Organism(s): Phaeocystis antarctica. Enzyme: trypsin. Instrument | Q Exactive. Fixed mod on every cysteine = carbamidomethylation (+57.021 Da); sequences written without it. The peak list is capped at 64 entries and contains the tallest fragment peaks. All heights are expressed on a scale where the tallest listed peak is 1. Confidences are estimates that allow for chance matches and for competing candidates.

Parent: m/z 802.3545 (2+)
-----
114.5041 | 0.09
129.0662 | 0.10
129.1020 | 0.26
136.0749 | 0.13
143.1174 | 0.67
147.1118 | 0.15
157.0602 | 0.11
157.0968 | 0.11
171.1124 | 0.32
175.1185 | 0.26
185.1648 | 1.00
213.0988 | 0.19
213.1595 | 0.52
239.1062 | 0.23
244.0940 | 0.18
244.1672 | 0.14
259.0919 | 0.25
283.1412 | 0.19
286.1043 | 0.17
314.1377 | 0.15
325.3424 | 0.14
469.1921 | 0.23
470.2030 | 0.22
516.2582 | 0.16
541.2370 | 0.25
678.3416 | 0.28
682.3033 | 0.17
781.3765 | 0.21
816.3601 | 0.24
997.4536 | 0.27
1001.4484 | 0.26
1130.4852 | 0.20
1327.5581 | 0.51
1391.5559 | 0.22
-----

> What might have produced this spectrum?
AVSSEEGQQFAQEHG
Confidence: confident, 99%
Could also be: nothing close

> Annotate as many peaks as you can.
213.0988 y2 +HG | 470.2030 y4 +QE | 541.2370 y5 +A | 816.3601 y7 +QF | 1001.4484 y9 +GQ | 1130.4852 y10 +E | 171.1124 b2 +AV | 143.1174 a2

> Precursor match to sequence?
The theoretical m/z is 802.3528, which gives an error of +2.1 ppm.